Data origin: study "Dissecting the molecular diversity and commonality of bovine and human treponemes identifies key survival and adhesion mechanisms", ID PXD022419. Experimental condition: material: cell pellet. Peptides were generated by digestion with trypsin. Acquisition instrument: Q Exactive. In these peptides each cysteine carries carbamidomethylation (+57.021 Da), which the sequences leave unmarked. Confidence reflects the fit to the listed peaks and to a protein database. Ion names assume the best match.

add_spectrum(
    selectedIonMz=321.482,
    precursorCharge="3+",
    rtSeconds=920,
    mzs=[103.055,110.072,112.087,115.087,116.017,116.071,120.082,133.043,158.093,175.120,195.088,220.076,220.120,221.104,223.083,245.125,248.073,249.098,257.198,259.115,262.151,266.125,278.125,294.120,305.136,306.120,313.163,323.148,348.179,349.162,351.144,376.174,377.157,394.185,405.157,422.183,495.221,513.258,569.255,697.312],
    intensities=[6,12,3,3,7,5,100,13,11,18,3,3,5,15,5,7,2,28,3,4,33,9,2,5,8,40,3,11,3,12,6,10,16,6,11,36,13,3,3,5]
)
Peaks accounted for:
mz,ion
175.120,y_1 +R
262.151,y_2 +S
422.183,y_3 +C
569.255,y_4 +F
697.312,y_6 +GA
349.162,y_6++
266.125,b_2 +QH
323.148,b_3 +G
394.185,b_4 +A
351.144,b_6++ +FC
158.093,y_1-NH3
245.125,y_2-NH3
405.157,y_3-NH3
249.098,b_2-NH3
305.136,b_3-H2O
306.120,b_3-NH3
376.174,b_4-H2O
377.157,b_4-NH3
195.088,HG internal
220.076,CS-CO internal
248.073,CS internal
110.072,imm H
112.087,imm R-NH3
120.082,imm F
133.043,imm C(cam)
Candidate: QHGAFCSR
Est. probability: 0.99
Formula: C39H59N15O12S; Calculated mass: 961.4188 Da; Intensity explained: 83%; Protein: Phospho-sugar mutase (pgcA, A0A0B7H150); Residues: 455-462; Order not fixed by the main ion series: Q1-H2